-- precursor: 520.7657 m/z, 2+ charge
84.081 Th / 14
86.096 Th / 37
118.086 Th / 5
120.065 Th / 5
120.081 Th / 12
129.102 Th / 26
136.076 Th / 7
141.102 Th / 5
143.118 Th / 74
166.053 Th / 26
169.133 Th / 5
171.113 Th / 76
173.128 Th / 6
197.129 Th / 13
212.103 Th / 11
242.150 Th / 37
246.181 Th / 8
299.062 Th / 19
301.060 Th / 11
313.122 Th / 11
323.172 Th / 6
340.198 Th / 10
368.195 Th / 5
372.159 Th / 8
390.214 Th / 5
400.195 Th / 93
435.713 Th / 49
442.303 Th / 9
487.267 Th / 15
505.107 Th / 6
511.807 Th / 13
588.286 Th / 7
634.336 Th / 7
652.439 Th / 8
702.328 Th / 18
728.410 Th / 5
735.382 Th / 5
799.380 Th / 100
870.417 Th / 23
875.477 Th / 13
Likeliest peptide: GLAPNKFFM(ox) [high]
Formula: C49H73N11O12S; Calculated monoisotopic mass: 1039.5161 Da; Bond coverage: 6 of 8; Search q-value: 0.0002; Source protein: m7GpppN-mRNA hydrolase (DCP2, Q8IU60); Position in protein: 219-227; Species: Homo sapiens; Residues the ladder does not order: G1-L2, K6-F7
Assigned peaks: 84.081 (immonium K-NH3), 86.096 (immonium L/I), 120.081 (immonium F), 143.118 (a2), 166.053 (y1), 171.113 (b2), 212.103 (int. PN), 242.150 (b3), 313.122 (y2), 340.198 (int. PNK), 368.195 (y6-CH4SO^2), 390.214 (int. NKF), 400.195 (y6^2), 435.713 (y7^2), 487.267 (int. PNKF), 588.286 (y4), 634.336 (int. PNKFF), 702.328 (y5), 728.410 (b7), 735.382 (y6-CH4SO), 799.380 (y6), 870.417 (y7), 875.477 (b8)

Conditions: The sample was sourced from Homo sapiens. Recorded for this sample: run type: fraction series; strain: SK-N-MC expressing HLA-A*02:01; material: cells; health: Ewing sarcoma; treatment: interferon gamma; dose: 100 IU/mL; time: 24 h; extract: HLA class I peptides (bb7.2 immunoprecipitation); fraction: 6. The peptides under study were measured in the absence of a protease digestion step. Spectra were acquired by HCD fragmentation; the instrument was Orbitrap Fusion.